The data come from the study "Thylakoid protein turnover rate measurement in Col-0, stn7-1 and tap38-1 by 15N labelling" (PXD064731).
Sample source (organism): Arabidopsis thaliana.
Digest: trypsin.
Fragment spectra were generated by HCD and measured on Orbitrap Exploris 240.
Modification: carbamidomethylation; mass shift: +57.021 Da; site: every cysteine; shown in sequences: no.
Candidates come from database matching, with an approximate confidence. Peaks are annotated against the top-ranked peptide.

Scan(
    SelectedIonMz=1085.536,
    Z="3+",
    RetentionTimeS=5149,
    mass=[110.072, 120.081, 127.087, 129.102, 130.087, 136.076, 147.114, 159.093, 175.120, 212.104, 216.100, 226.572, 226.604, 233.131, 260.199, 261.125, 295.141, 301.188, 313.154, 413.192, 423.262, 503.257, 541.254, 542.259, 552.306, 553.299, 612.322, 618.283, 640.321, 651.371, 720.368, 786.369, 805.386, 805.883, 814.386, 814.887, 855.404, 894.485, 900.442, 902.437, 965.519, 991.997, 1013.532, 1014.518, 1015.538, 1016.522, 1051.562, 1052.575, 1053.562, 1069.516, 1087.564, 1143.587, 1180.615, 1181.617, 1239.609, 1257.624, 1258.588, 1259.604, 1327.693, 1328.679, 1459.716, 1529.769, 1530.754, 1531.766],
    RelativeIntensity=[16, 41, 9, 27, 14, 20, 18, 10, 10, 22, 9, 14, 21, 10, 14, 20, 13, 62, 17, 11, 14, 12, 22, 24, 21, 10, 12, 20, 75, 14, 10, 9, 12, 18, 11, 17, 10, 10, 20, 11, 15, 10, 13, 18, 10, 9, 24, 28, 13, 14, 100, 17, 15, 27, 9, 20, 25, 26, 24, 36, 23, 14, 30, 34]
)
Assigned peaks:
147.114,y1 +K
260.199,y2 +L
423.262,y3 +Y
552.306,y4 +E
651.371,y5 +V
1051.562,y9
1180.615,y10 +E
1327.693,y11 +F
1529.769,y13 +AM
1259.604,y22 2+
413.192,b4
541.254,b5 +Q
640.321,b6 +V
900.442,b8 +PY
1013.532,b9 +L
129.102,y1-H2O
130.087,y1-NH3
295.141,int. PNT-H2O
313.154,int. PNT
618.283,int. PYLED
110.072,immonium H
120.081,immonium F
136.076,immonium Y
Likeliest peptide: AGHFQVPYLEDPNTGVAMFESAEIVEYLK - 0.99
Elemental formula: C149H220N34O46S
Calculated mass: 3253.5642 Da
Explained intensity: 38%
Bonds covered: 15 of 28
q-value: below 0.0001
Stretches of unproven order: A1-F4, E10-V16, A17-M18, S21-I24